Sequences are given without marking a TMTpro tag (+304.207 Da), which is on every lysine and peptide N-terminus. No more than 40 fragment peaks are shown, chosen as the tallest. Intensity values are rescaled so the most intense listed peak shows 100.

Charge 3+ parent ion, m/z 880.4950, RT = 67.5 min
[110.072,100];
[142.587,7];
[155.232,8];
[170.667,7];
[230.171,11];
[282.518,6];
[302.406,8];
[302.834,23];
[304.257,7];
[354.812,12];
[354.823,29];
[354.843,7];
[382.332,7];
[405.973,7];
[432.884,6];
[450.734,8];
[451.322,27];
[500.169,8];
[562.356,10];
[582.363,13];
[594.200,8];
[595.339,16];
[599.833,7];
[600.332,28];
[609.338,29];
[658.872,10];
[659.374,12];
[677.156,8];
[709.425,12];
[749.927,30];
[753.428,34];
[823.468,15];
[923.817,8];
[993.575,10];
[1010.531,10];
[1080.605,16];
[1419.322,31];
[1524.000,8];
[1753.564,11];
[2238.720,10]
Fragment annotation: 451.322 [y(1)+], 582.363 [y(2)+], 753.428 [y(4)+], 1010.531 [y(6)+], 562.356 [b(3)+], 709.425 [b(4)+], 823.468 [b(5)+], 993.575 [b(7)+], 1080.605 [b(8)+], 609.338 [b(9)++], 658.872 [b(10)++], 600.332 [b(9)-H2O++], 749.927 [b(12)-H2O++], 110.072 [immonium H], 659.374 [b(10)++ isotope]
Candidate peptides:
- GSIFNLGSHVLSLEQGNMK - confident, 99%
Modified residues: only the fixed ones; Intensity explained: 57%; Measured neutral mass: 2638.463 Da

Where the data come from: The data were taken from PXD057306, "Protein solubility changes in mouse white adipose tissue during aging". The sample was sourced from Mus musculus. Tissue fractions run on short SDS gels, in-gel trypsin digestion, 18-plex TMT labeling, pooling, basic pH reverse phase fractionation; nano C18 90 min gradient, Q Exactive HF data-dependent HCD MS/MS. Sample conditions: run type: fraction series; material: white adipose tissue; fraction: basic pH reverse phase fraction 12. Protease for the digest: trypsin. Fragmentation by HCD; spectra measured on Q Exactive HF.